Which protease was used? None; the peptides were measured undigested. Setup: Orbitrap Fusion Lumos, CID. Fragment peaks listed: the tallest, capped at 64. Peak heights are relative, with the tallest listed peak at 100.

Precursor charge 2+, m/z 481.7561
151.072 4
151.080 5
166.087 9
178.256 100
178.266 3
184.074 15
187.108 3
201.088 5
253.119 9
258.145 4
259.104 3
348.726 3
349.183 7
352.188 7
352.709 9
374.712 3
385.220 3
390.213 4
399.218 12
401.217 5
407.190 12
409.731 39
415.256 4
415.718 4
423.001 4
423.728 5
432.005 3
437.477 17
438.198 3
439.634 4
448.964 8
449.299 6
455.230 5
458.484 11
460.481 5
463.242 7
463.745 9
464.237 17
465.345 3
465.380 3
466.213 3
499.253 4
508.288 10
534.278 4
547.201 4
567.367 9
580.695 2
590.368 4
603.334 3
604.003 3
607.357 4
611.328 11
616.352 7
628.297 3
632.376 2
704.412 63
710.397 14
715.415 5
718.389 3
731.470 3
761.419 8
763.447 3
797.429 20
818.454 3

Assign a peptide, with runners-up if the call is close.
GSNPVRVSF 0.99

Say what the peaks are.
{"166.09": "y1", "253.12": "y2", "259.10": "b3", "352.19": "y3", "352.71": "y6^2", "390.21": "b8-18^2", "399.22": "b8^2", "401.22": "y7-17^2", "409.73": "y7^2", "438.20": "b5-17", "455.23": "b5", "508.29": "y4", "607.36": "y5", "611.33": "b6", "704.41": "y6", "710.40": "b7", "797.43": "b8", "818.45": "y7"}

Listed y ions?
y1, y2, y3, y4, y5, y6 and y7.

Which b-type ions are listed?
b3, b5, b6, b7 and b8.